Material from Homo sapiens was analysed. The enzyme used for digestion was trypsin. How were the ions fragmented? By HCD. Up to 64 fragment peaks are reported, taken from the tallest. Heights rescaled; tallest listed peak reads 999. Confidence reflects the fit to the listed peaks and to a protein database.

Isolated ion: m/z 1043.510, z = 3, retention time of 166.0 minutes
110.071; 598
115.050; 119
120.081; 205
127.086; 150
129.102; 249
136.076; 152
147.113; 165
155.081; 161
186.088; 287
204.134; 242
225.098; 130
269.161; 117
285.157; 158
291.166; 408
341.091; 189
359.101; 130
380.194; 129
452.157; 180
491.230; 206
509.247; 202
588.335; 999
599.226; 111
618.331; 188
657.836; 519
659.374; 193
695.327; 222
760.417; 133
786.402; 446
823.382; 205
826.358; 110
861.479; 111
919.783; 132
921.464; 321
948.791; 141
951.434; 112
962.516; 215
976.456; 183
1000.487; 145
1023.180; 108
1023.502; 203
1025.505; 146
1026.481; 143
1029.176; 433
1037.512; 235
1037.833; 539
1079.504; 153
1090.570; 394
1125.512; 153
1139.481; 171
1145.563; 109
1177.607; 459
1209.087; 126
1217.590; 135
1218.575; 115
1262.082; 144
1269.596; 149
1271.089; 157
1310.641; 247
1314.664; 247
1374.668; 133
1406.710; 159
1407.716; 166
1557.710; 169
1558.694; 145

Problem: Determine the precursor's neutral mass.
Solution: Subtract 1.00728 from the m/z and multiply the result by 3: 3127.508 Da.

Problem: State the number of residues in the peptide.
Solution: Residue count: 30.

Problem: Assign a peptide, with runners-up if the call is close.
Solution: [Carbamyl]-AAVSHWQQQSYLDSGIHSGATTTAPSLSGK - secure, 99%

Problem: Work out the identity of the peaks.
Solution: y6 = 588.34 | imm(H) = 110.07 | parent-NH3+++ = 1037.83 | y14++ = 657.84 | y13 = 1177.61 | y17++ = 786.40 | y3 = 291.17 | y12 = 1090.57 | b2 = 186.09 | y1-H2O = 129.10 | y14 = 1314.66 | y25++ = 1310.64 | y2 = 204.13 | parent-H2O+++ = 1037.51 | b6 = 695.33 | y10 = 962.52 | b5-H2O = 491.23 | b7 = 823.38 | b5 = 509.25 | y7 = 659.37 | b17++ = 976.46 | b13 = 1557.71 | y1 = 147.11 | b3 = 285.16 | b24++ = 1271.09 | b9 = 1079.50 | b21-H2O++ = 1125.51 | imm(Y) = 136.08 | y21++ = 1025.51 | b24-H2O++ = 1262.08 | y27+++ = 948.79 | y24++ = 1217.59 | y8 = 760.42 | internal-SH = 225.10 | y24-NH3++ = 1209.09 | b1 = 115.05 | b8 = 951.43 | y9 = 861.48